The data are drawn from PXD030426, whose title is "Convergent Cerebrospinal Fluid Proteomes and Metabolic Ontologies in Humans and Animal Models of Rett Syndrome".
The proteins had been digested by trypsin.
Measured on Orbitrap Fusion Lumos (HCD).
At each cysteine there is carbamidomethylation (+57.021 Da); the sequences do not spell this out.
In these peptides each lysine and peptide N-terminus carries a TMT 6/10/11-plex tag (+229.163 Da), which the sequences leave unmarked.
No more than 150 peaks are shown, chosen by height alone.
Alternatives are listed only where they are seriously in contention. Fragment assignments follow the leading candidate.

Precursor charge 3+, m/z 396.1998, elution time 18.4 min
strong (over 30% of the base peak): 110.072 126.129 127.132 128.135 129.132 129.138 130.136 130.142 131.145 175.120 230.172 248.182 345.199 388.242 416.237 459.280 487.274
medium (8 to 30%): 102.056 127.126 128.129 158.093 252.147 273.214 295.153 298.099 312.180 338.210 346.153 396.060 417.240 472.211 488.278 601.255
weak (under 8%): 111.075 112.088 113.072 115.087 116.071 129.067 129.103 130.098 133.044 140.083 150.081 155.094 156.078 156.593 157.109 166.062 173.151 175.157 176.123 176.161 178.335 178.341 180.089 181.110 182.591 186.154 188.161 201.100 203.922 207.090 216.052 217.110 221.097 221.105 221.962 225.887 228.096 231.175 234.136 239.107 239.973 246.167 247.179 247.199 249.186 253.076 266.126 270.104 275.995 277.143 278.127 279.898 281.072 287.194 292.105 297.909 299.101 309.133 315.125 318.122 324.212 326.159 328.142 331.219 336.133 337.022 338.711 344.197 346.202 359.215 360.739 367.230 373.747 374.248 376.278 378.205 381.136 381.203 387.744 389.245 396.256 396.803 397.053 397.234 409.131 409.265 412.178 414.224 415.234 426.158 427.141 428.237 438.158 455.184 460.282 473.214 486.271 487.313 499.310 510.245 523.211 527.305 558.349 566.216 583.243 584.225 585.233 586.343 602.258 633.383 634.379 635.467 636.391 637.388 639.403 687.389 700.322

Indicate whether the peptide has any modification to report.
No.

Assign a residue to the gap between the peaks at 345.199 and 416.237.
Between the peaks lies a gap of 71.038, matching alanine (A), for which the residue mass is 71.037.

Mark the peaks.
102.056: Imm-E; 110.072: Imm-H; 111.075: Imm-H isotope; 112.088: Imm-R-17; 126.129: reporter ion; 127.126: reporter ion; 127.132: reporter ion; 128.129: reporter ion; 128.135: reporter ion; 129.132: reporter ion; 129.138: reporter ion; 130.136: reporter ion; 130.142: reporter ion; 131.145: reporter ion; 133.044: Imm-C(cam); 156.593: y2^2; 157.109: y1-18; 158.093: y1-17; 175.120: y1; 176.123: y1 isotope; 228.096: y3-17^2; 230.172: tag ion; 231.175: tag ion isotope; 270.104: int(CH-28); 295.153: y2-17; 298.099: int(CH); 299.101: int(CH) isotope; 312.180: y2; 345.199: b1; 346.202: b1 isotope; 388.242: a2; 389.245: a2 isotope; 409.131: int(ECH-18); 416.237: b2; 417.240: b2 isotope; 427.141: int(ECH); 455.184: y3-17; 459.280: a3; 460.282: a3 isotope; 472.211: y3; 473.214: y3 isotope; 487.274: b3; 488.278: b3 isotope; 558.349: a4; 583.243: y4-18; 584.225: y4-17; 585.233: y4-17 isotope; 586.343: b4; 601.255: y4; 602.258: y4 isotope; 700.322: y5

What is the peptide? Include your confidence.
DAAVECHR, secure

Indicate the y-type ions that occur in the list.
y1, y2, y3, y4 and y5.

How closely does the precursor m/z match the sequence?
The error is +1.0 ppm relative to the theoretical m/z of 396.1994.